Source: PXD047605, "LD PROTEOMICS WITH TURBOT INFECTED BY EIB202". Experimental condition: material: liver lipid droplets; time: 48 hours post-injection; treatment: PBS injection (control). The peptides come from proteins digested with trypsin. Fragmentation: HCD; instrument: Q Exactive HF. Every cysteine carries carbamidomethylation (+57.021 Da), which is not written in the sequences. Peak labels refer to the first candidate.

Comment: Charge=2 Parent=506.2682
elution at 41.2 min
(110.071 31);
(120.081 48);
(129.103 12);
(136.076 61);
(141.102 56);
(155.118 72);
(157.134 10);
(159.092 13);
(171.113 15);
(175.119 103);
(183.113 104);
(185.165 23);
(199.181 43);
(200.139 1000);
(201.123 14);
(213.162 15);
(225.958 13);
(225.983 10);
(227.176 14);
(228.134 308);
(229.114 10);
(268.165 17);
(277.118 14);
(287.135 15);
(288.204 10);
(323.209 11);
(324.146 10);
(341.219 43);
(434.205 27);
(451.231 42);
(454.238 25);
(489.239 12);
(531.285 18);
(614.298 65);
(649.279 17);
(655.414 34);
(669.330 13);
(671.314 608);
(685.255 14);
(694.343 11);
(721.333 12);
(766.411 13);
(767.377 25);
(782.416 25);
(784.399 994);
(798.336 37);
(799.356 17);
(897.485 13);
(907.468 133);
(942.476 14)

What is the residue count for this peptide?
8 amino acid residues.

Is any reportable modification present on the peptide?
Negative.

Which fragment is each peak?
immonium F 120.081
immonium Y 136.076
internal-IG 171.113
y1 175.119
internal-II-CO 199.181
a2 200.139
internal-II 227.176
b2 228.134
internal-FE 277.118
y2-NH3 287.135
b3-H2O 323.209
b3 341.219
y3-NH3 434.205
y3 451.231
y4 614.298
y5 671.314
y6-NH3 767.377
y6 784.399
y7 897.485

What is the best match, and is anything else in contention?
NIIGYFER
Conf.: 99%

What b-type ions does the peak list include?
b2 and b3.

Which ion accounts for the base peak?
m/z 200.139 is labelled a2, which refers to the first 2 residues (NI), charge 1+, minus CO.

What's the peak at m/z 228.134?
The signal at m/z 228.134 corresponds to b2, namely the first 2 residues (NI), charge 1+.

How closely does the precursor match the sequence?
The computed m/z is 506.2665; the error is therefore +3.3 ppm.